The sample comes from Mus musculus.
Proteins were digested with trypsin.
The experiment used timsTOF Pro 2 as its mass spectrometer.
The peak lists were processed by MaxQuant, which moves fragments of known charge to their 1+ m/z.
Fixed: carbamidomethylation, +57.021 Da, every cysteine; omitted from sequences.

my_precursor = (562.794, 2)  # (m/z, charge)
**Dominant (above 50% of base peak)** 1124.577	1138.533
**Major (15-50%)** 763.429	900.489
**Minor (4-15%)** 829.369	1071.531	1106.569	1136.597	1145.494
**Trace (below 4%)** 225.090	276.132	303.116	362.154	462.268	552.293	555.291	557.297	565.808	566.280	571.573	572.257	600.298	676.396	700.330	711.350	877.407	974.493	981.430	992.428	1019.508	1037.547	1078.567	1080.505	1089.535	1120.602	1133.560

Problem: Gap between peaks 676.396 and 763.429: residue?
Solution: The step is 87.033; serine (S) has residue mass 87.032 and matches it.

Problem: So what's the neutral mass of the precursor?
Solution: Multiplying (m/z − 1.00728) by 2 gives a neutral mass of 1123.573 Da.

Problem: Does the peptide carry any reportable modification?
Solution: No, none to report.

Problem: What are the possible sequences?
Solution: SHHSLTSSLR (99%)

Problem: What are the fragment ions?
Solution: 462.268 (y_4) | 676.396 (y_6) | 763.429 (y_7) | 900.489 (y_8) | 1037.547 (y_9) | 362.154 (b_3) | 1124.577 (prec)

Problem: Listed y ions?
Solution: y4, y6, y7, y8 and y9.